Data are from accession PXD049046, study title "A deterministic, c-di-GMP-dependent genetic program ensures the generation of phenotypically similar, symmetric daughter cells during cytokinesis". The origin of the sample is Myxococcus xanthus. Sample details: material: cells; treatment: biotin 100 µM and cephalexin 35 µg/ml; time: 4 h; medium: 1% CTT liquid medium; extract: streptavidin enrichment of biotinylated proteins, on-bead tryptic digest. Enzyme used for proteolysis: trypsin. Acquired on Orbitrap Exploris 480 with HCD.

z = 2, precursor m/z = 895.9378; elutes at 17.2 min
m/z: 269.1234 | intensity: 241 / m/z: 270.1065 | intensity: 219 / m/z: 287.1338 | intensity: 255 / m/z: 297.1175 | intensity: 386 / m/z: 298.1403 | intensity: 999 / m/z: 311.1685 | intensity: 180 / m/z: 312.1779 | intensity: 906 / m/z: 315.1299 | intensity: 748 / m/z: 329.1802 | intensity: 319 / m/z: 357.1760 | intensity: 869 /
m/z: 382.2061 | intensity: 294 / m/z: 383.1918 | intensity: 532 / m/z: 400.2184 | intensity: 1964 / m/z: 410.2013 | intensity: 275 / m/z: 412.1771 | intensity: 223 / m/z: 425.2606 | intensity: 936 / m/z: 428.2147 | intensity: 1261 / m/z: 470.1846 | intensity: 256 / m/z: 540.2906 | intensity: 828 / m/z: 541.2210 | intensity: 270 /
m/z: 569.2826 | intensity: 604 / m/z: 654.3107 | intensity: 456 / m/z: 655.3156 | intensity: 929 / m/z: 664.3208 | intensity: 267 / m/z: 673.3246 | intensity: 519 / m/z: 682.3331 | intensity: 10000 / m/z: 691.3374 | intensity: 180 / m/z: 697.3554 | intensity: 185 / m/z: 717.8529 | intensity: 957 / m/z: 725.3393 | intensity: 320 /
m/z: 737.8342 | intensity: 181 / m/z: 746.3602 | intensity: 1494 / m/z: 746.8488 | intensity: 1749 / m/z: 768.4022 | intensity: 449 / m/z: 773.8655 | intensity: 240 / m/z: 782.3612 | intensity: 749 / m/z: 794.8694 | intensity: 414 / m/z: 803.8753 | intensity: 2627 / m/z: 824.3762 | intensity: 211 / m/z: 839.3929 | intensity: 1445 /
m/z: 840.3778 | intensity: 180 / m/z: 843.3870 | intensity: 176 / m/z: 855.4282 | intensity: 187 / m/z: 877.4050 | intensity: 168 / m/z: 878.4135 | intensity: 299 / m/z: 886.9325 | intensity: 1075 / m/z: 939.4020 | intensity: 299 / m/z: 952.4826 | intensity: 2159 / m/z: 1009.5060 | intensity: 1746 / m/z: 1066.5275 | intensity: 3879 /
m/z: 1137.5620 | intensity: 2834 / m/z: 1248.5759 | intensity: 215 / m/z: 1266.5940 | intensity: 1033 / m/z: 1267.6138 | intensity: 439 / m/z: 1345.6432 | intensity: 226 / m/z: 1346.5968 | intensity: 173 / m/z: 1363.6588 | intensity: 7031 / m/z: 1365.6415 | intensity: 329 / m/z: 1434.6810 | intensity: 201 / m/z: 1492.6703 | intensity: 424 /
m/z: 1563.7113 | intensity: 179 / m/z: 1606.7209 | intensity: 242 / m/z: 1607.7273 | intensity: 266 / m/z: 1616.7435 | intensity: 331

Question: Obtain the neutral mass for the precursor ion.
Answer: The neutral mass is 1789.861 Da, from (m/z − 1.00728) × 2.

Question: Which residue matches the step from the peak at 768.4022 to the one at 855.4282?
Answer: Delta = 87.0260; match: serine (S) (residue mass 87.0320).

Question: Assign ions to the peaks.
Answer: {"int(APE)": 298.14, "y2": 312.18, "int(AN(deam)GA)": 315.13, "a4": 329.18, "b4": 357.18, "a5": 400.22, "b5-18": 410.20, "y3": 425.26, "b5": 428.21, "y4": 540.29, "y11^2+": 569.28, "b7": 654.31, "y5": 655.32, "y13-18^2+": 673.32, "y13^2+": 682.33, "a8": 697.36, "y14^2+": 717.85, "b8": 725.34, "y15^2+": 746.36, "y6": 768.40, "b9": 782.36, "y16-18^2+": 794.87, "y16^2+": 803.88, "b10": 839.39, "y7": 855.43, "prec-18^2+": 886.93, "y8": 952.48, "y9": 1009.51, "y10": 1066.53, "y11": 1137.56, "y12-18": 1248.58, "y12": 1266.59, "y13-18": 1345.64, "y13": 1363.66, "y14": 1434.68, "y16": 1606.72, "y16 iso1": 1607.73, "b17": 1616.74}

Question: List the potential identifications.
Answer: LAN(deam)GAPEAGGPSLDDIHR
ID confidence: 0.98
Not ruled out: nothing close

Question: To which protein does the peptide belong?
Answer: Ferredoxin (BHS09_19470, A0AAE6G0Z5), residues 196 to 213 (shared; other genes: 1).

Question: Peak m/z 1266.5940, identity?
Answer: You are looking at y12 at m/z 1266.5940, which corresponds to the last 12 residues (EAGGPSLDDIHR), charge 1+.